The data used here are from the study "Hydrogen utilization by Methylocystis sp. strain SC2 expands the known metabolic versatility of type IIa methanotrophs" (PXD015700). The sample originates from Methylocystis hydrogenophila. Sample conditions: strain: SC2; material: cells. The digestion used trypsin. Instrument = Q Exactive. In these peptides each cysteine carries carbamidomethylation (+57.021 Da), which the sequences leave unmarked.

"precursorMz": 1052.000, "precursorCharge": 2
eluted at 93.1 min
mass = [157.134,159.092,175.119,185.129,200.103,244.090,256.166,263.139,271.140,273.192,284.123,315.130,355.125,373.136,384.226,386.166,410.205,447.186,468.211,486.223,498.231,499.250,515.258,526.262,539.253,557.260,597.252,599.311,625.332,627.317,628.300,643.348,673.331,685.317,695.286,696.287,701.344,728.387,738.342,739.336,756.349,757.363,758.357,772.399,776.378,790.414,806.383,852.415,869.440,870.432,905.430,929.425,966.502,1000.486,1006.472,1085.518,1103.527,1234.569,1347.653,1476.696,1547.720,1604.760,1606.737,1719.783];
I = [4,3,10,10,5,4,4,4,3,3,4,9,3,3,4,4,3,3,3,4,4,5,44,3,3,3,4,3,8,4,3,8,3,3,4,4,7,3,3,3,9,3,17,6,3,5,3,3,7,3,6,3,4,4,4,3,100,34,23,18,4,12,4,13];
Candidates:
  LAAQDGAELMPTFGWPQDR	very strong, 99%
Modifications: none | Formula: C93H139N25O29S | Intensity explained: 77% | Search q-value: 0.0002 | Order taken from the database: L1-A2, P16-D18
Fragment assignments: y1 175.119; y4 515.258; y5 701.344; y6 758.357; y7 905.430; y8 1006.472; y9 1103.527; y10 1234.569; y11 1347.653; y12 1476.696; y13 1547.720; y14 1604.760; y15 1719.783; b2 185.129; b3 256.166; b4 384.226; b5 499.250; b7 627.317; b8 756.349; b9 869.440; b10 1000.486; y4-NH3 498.231; y9-H2O 1085.518; b6-NH3 539.253; b8-H2O 738.342; b8-NH3 739.336; b9-NH3 852.415; a2 157.134; AQ internal 200.103; AAQ internal 271.140; AQD internal 315.130; DGAE internal 373.136; AAQD internal 386.166; imm(W) 159.092